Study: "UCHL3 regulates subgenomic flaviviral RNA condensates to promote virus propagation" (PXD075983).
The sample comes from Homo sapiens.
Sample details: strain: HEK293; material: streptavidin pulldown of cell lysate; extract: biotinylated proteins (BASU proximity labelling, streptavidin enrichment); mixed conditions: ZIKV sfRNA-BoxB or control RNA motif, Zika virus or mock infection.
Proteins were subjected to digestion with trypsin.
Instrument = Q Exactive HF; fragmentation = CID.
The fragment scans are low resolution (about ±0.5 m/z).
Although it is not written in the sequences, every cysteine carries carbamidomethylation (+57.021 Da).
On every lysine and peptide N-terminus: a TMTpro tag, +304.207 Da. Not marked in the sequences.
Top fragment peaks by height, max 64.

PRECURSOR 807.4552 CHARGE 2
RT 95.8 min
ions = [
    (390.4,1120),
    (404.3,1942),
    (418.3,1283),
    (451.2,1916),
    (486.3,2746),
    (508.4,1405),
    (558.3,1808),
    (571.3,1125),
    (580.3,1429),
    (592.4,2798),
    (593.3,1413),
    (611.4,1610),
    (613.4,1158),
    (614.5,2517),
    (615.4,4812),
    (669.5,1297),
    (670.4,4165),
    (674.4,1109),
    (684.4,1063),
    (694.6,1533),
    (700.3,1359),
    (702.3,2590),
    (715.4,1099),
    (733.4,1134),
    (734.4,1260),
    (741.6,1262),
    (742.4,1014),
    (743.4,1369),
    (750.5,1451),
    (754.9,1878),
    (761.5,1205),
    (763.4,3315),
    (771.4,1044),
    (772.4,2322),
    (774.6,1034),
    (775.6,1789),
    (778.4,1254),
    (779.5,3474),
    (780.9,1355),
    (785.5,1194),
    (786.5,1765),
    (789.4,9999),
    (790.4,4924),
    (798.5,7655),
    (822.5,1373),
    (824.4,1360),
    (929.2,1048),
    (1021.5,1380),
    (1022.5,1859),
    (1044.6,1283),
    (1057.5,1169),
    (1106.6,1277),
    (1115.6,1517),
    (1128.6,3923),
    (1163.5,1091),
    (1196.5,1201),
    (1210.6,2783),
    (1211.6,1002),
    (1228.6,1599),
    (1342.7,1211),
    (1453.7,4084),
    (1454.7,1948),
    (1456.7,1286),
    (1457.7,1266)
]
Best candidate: IEQDMLEK (confidence 0.60)
Peak identities: 390.4 a1, 418.3 b1, 451.2 y1, 580.3 y2, 772.4 b4-H2O, 798.5 precursor-H2O^2, 824.4 y4, 1163.5 b7, 1196.5 y7